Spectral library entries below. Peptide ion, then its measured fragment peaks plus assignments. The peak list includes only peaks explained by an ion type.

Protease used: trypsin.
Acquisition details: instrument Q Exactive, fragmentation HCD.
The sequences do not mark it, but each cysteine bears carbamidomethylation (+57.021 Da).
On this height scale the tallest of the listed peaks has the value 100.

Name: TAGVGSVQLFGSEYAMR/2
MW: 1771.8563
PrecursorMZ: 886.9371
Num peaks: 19
228.135 16 internal VQ
230.114 68 b3
289.132 5 y2-NH3
306.158 5 y2
368.192 13 b5-H2O
455.225 8 b6-H2O
540.262 33 y4
682.345 6 b8-H2O
756.339 18 y6
813.356 75 y7
960.425 100 y8
1073.509 73 y9
1183.553 7 y10-H2O
1184.540 27 y10-NH3
1201.567 78 y10
1300.632 36 y11
1387.672 24 y12
1427.654 6 y13-NH3
1444.692 70 y13
Probability: 99%